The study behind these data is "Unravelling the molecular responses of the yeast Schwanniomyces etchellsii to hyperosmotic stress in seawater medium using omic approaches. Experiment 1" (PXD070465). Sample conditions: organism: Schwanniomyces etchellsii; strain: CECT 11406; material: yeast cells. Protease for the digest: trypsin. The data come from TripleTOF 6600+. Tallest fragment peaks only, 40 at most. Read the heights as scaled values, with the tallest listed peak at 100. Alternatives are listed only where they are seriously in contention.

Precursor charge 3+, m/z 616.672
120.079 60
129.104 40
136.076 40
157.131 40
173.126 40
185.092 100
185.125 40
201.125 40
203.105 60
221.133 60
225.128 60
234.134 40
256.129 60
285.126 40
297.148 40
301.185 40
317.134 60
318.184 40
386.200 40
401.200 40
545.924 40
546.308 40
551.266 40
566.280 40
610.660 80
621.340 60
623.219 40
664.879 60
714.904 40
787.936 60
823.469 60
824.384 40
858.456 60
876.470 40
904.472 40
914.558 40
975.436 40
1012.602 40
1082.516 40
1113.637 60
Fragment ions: 1012.602 is y9+, 1113.637 is y10+ +T, 664.879 is y13++ +SGA, 787.936 is y15++ +FV, 823.469 is y16++ +A, 203.105 is b2+ +TT, 129.104 is y1-H2O+, 185.092 is b2-H2O+, 256.129 is b3-H2O+, 610.660 is precursor-H2O+++, 318.184 is internal AFV, 120.079 is Imm-F
Top candidate: TTAFVSGATGFIAQHIVK
P(correct): 90%
Elemental formula: C85H134N22O24
Matched intensity: 37%
Bonds covered: 5 of 17
Neutral mass: 1846.994 Da
Order taken from the database: F4-V5, S6-A8, G10-K18